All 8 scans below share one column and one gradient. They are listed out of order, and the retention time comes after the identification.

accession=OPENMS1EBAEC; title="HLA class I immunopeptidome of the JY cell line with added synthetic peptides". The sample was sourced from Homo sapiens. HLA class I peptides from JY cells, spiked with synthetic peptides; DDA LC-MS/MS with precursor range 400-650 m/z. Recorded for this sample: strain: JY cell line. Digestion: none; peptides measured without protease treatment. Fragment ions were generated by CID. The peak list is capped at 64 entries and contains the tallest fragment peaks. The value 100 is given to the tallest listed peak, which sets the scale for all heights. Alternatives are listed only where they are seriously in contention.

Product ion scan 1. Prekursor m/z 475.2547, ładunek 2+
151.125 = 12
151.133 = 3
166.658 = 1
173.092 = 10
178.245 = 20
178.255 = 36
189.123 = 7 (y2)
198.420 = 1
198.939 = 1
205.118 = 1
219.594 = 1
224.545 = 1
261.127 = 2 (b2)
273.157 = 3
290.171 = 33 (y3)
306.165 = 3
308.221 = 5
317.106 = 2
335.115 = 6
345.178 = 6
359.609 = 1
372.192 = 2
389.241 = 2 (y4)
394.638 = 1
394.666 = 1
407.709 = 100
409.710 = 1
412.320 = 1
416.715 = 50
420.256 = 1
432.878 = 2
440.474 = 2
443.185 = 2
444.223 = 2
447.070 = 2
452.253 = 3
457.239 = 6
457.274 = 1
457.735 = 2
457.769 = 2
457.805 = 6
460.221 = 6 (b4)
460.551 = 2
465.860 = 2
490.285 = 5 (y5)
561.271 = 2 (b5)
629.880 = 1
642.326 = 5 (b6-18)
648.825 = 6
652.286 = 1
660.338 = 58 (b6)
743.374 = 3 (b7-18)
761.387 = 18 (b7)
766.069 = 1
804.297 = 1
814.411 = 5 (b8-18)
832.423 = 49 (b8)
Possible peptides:
* M[Oxidation]IAQTVTAV, probability 99%
Eluted at 43.4 min

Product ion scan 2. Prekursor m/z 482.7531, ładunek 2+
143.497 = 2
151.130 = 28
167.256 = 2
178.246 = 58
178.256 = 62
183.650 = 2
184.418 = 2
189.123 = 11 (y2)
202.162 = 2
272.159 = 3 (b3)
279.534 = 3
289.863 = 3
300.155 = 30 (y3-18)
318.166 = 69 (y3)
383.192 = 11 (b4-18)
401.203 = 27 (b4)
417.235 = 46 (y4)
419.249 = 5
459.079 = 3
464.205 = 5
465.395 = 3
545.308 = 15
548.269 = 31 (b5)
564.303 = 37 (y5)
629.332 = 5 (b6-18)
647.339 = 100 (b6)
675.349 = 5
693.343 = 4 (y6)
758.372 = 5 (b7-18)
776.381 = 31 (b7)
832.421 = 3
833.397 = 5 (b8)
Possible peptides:
* ALSEFVEGL, probability 99%
Eluted at 74.2 min

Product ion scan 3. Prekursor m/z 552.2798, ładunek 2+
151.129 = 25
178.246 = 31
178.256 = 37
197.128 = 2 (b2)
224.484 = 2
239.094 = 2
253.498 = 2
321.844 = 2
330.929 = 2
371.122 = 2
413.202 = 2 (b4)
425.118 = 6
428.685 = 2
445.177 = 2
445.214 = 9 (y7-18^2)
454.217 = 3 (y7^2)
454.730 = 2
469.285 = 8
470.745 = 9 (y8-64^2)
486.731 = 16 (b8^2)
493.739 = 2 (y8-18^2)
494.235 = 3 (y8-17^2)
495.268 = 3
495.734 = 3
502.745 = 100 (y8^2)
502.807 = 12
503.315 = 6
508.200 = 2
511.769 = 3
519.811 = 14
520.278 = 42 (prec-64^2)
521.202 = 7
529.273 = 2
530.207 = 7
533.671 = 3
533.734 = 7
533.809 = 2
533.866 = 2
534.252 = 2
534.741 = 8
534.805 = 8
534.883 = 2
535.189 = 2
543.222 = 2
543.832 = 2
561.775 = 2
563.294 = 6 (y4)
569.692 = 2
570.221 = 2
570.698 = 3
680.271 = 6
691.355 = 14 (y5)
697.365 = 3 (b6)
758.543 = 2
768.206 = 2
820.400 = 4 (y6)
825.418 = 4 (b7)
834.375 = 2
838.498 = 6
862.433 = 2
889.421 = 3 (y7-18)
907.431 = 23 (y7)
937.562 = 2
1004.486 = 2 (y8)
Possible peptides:
* VPSEQRQM[Oxidation]L, probability 99%
Eluted at 23.8 min

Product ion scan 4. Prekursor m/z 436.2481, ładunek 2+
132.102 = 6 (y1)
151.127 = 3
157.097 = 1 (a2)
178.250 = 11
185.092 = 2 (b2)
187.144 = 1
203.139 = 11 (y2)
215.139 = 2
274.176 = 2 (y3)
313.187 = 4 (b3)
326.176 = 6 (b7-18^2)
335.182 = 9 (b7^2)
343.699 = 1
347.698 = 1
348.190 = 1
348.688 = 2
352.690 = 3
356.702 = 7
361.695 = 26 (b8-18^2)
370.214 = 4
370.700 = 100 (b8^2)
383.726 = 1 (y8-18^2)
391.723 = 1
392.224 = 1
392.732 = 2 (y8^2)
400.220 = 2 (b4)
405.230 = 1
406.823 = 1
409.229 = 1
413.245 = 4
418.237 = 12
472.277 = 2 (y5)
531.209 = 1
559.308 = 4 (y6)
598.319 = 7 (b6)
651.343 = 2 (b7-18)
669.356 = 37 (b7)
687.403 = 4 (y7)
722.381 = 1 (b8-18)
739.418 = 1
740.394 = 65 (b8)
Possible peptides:
* SPKSPTAAL, probability 99%
Eluted at 27.4 min

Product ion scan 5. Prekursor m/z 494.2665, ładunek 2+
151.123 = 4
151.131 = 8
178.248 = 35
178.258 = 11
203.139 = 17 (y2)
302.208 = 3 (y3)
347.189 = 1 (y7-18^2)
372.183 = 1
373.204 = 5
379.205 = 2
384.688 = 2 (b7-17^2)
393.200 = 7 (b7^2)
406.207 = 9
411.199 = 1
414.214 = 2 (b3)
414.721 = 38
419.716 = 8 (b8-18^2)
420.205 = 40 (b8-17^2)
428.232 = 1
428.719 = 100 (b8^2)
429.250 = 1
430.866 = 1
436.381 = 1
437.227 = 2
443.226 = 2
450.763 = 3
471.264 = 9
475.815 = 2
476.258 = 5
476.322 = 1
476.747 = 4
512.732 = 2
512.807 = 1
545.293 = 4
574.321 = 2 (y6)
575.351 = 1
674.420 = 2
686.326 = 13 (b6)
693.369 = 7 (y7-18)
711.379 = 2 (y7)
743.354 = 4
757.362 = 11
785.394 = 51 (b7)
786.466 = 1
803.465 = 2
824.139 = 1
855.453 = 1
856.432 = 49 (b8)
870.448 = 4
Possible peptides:
* YLHSGQVAL, probability 99%
Eluted at 39.4 min

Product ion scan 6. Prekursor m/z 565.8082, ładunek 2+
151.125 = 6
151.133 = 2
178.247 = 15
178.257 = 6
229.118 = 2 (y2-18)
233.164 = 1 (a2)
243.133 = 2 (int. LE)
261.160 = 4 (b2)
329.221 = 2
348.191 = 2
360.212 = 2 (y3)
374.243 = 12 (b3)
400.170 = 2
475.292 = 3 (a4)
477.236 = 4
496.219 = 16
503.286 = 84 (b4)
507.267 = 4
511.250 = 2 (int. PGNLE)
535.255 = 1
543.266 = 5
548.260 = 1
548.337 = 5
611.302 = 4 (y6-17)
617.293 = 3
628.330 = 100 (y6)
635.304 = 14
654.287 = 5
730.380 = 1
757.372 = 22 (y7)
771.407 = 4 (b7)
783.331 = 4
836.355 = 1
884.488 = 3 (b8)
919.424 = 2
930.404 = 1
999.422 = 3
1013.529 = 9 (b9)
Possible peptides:
* FLLEPGNLEV, probability 99%
Eluted at 83.3 min

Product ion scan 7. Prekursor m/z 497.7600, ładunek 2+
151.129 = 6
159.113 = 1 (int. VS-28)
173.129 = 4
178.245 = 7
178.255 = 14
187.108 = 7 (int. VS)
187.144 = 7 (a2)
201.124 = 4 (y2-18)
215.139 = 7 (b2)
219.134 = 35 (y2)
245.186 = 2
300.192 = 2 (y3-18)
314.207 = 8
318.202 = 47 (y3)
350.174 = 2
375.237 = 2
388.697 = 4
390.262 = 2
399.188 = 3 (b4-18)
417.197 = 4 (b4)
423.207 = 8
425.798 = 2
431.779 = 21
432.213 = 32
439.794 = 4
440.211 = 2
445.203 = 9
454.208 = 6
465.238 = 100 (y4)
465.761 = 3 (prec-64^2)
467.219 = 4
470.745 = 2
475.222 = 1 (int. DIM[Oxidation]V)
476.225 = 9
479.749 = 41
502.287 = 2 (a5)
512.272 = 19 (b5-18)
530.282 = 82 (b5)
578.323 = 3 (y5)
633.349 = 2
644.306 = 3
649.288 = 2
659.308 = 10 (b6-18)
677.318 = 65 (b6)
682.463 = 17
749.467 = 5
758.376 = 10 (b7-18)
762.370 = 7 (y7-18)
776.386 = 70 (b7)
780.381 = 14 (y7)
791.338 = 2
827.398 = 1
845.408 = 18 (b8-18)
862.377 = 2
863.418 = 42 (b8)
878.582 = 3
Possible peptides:
* TLSDIM[Oxidation]VSL, probability 99%
Eluted at 68.9 min

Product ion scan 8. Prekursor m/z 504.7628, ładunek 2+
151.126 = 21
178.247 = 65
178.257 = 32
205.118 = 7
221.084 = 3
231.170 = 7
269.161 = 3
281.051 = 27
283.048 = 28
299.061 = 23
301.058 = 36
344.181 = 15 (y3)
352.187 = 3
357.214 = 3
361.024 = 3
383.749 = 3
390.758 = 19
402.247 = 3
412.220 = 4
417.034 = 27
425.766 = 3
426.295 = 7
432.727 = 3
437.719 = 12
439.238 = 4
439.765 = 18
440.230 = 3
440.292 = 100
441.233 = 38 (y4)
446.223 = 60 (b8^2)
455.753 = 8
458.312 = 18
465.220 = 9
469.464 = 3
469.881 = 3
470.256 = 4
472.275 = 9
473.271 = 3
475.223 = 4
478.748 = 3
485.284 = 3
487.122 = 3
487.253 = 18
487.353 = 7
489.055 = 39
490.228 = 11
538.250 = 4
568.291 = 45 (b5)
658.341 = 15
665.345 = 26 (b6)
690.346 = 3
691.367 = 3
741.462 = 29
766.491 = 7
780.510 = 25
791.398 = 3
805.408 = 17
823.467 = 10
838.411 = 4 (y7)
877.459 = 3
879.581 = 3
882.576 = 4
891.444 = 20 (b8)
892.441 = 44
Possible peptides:
* GLM[Oxidation]HLPPEV, probability 99%
Probably co-isolated: KTLEGEFSV (2+, m/z 505.26): 205.12: y2, 352.19: y3, 472.28: b4, 538.25: y5, 658.34: b6, 805.41: b7, 892.44: b8
Eluted at 46.5 min